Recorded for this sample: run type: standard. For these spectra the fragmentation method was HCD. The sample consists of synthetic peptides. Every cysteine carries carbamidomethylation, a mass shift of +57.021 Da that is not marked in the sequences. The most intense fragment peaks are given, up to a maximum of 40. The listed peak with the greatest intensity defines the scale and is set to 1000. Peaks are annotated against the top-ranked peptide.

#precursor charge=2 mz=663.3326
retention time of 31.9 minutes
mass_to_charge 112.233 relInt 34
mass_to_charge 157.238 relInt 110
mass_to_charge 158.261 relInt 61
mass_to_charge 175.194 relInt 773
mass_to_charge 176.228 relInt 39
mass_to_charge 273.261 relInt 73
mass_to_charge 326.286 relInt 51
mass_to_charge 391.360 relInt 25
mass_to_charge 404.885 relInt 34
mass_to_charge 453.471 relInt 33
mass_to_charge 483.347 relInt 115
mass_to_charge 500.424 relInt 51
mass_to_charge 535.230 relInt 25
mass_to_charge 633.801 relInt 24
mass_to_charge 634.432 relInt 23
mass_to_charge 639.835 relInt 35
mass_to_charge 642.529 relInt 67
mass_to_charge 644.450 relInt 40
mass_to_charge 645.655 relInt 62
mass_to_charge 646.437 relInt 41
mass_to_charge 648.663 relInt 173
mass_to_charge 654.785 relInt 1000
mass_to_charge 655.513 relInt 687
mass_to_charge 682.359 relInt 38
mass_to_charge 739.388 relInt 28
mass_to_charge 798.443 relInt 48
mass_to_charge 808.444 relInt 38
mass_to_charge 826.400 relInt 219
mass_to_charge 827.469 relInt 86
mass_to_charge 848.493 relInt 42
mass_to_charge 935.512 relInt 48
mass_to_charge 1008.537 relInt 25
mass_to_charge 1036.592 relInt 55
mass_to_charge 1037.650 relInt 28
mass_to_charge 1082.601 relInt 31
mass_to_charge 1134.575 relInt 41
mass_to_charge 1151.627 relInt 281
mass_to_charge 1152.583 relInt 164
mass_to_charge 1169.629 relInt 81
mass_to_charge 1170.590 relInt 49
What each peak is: 826.40 b8
Proposed sequence: RSFSGFGSPLDR 0.60